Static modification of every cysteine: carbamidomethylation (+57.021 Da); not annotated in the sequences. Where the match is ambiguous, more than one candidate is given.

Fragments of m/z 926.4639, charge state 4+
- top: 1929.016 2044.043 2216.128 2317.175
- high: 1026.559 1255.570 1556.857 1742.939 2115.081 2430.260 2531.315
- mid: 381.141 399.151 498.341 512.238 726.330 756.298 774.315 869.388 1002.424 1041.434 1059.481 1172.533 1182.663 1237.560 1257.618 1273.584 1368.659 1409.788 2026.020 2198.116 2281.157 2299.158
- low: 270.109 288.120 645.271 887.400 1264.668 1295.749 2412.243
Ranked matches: {"EGTELDELDGLTITTADWWFNLRPSNTEPLLR": "99%"}
Mods: none
Chemical formula: C165H252N42O55
Monoisotopic mass: 3701.8213 Da
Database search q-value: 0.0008
Measured neutral mass: 3701.826 Da
Order not shown by the fragments: E1-T3, E4-D6, G10-L11, P24-E28, P29-R32
Fragment assignments:
b3-H2O 270.109
b3 288.120
b4-H2O 399.151
y4 498.341
b5-H2O 512.238
b6 645.271
b7 774.315
b8-H2O 869.388
b8 887.400
b9 1002.424
y9 1026.559
b10-H2O 1041.434
b11 1172.533
y10 1182.663
b12-H2O 1255.570
b12 1273.584
y11 1295.749
b13-H2O 1368.659
y12 1409.788
y13 1556.857
y14 1742.939
y15 1929.016
y16-H2O 2026.020
y16 2044.043
y17 2115.081
y18-H2O 2198.116
y18 2216.128
y19-H2O 2299.158
y19 2317.175
y20-H2O 2412.243
y20 2430.260
y21 2531.315

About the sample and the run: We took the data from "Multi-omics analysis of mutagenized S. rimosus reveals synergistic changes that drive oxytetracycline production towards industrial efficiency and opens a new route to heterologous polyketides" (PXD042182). Species sampled: Streptomyces rimosus subsp. rimosus. Sample details: material: cells. Digestion protease: trypsin. Instrument: Q Exactive HF. The peak lists were processed by MaxQuant, which moves fragments of known charge to their 1+ m/z.